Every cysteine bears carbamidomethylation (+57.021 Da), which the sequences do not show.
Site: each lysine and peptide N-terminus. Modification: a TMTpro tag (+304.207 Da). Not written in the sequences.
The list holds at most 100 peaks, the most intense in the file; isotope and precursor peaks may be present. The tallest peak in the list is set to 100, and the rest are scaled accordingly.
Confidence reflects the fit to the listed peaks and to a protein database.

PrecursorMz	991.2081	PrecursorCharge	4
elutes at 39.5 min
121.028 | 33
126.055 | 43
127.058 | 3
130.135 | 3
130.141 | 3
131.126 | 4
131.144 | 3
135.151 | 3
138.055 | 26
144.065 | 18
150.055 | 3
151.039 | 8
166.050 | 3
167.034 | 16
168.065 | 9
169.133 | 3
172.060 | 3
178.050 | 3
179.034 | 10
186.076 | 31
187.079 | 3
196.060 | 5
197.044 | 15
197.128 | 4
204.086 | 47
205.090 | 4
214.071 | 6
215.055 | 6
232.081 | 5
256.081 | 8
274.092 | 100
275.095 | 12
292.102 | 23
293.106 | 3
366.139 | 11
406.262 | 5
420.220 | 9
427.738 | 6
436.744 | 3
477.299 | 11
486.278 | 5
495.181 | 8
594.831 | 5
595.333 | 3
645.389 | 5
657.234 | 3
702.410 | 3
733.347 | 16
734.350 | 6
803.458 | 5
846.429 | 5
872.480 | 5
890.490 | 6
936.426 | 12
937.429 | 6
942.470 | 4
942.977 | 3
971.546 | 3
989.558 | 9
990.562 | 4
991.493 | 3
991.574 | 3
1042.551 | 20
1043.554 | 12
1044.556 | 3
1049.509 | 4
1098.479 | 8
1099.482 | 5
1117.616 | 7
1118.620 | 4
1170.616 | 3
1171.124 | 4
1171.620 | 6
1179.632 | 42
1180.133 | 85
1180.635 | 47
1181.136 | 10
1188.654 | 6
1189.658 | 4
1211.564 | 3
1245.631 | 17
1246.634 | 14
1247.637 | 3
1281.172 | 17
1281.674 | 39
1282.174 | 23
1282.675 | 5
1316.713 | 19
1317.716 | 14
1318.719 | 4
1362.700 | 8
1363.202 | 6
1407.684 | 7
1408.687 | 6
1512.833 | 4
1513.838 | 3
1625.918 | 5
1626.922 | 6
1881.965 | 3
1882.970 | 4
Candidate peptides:
* TAPAGTSVQAQPVLPTDSASR, carrying O-linked sugar of composition HexNAc2Hex2NeuAc3 (+1603.551 Da) at an undetermined site - strong
Neutral mass: 3960.803 Da
Fragment ions: 130.14 [reporter], 130.14 [reporter], 131.14 [reporter], 135.15 [reporter], 138.06 [ox HexNAc fragment], 144.07 [ox HexNAc fragment], 168.07 [ox HexNAc-2H2O], 169.13 [PV-CO internal], 186.08 [ox HexNAc-H2O], 187.08 [ox HexNAc-H2O isotope], 197.13 [PV internal], 204.09 [ox HexNAc], 205.09 [ox HexNAc isotope], 274.09 [ox NeuAc-H2O], 275.10 [ox NeuAc-H2O isotope], 292.10 [ox NeuAc], 293.11 [ox NeuAc isotope], 366.14 [ox HexHexNAc], 406.26 [b_1+], 420.22 [y_4+], 477.30 [b_2+], 645.39 [b_4+], 657.23 [ox HexHexNAcNeuAc], 702.41 [b_5+], 733.35 [y_7+], 734.35 [y_7+ isotope], 803.46 [b_6+], 846.43 [y_8+], 872.48 [b_7-H2O+], 890.49 [b_7+], 971.55 [b_8-H2O+], 989.56 [b_8+], 990.56 [b_8+ isotope], 991.57 [b_8+ 2nd isotope], 1042.55 [y_10+], 1043.55 [y_10+ isotope], 1044.56 [y_10+ 2nd isotope], 1117.62 [b_9+], 1118.62 [b_9+ isotope], 1170.62 [y_11+], 1171.62 [b_10-NH3+], 1179.63 [Y0++], 1180.13 [Y0++ isotope], 1180.64 [Y0++ 2nd isotope], 1181.14 [Y0++ 3rd isotope], 1188.65 [b_10+], 1189.66 [b_10+ isotope], 1281.17 [Y1++], 1281.67 [Y1++ isotope], 1282.17 [Y1++ 2nd isotope], 1282.68 [Y1++ 3rd isotope], 1316.71 [b_11+], 1317.72 [b_11+ isotope], 1318.72 [b_11+ 2nd isotope], 1512.83 [b_13+], 1513.84 [b_13+ isotope], 1625.92 [b_14+], 1626.92 [b_14+ isotope], 1881.97 [y_19+], 1882.97 [y_19+ isotope]

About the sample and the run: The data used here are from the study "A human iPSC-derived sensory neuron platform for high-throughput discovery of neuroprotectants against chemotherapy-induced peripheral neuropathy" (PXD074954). Sample: Homo sapiens. Sample details: run type: fraction series; extract: Fe-NTA phosphopeptide enrichment; fraction: 7. Peptides were produced with trypsin as the protease. Fragmentation: HCD; instrument: Orbitrap Ascend.